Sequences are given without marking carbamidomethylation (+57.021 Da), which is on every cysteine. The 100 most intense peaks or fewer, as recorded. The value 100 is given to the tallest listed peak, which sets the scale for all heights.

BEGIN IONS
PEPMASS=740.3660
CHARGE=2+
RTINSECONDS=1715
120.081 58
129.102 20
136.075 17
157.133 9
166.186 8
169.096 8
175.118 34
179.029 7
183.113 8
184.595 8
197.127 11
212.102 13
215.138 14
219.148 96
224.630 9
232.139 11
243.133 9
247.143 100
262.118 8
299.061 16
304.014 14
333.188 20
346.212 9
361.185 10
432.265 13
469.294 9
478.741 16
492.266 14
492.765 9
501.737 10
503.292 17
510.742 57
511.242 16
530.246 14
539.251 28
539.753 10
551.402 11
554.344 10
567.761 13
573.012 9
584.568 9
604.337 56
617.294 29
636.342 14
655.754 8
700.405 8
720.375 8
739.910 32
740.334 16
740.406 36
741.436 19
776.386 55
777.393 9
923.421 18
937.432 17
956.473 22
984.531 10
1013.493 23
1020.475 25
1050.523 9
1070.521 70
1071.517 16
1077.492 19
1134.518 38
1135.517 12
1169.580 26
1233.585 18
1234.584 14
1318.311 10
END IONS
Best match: FVVGGPM[Oxidation]GDTGLTGR
Confidence: near certain
Could also be: none found
Modifications: oxidation on M7
Calculated monoisotopic mass: 1478.7188 Da
Precursor error: -0.9 ppm
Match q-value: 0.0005
Residues whose order the peaks leave open: F1-V2, G8-D9, G11-L12
Peak labels: 175.12 y1+, 232.14 y2+, 333.19 y3+, 503.29 y5+, 604.34 y6+, 776.39 y8+, 923.42 y9+, 1020.48 y10+, 510.74 y10++, 1077.49 y11+, 539.25 y11++, 1134.52 y12+, 567.76 y12++, 1233.59 y13+, 617.29 y13++, 247.14 b2+, 346.21 b3+, 956.47 y10-CH4SO+, 478.74 y10-CH4SO++, 501.74 y10-H2O++, 1013.49 y11-CH4SO+, 530.25 y11-H2O++, 1070.52 y12-CH4SO+, 1169.58 y13-CH4SO+, 219.15 a2+, 197.13 internal LT-H2O, 212.10 internal GGP, 215.14 internal LT, 120.08 immonium F, 511.24 y10++ isotope, 539.75 y11++ isotope, 777.39 y8+ isotope, 1071.52 y12-CH4SO+ isotope, 1135.52 y12+ isotope, 1234.58 y13+ isotope

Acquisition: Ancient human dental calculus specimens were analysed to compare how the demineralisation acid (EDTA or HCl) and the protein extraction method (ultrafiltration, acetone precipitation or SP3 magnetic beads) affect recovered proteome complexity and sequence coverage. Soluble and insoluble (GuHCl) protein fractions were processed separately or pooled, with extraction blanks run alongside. Conditions of this sample: organism: Homo sapiens; material: ancient dental calculus; protein fraction: insoluble (GuHCl). Digestion of the proteins employed trypsin.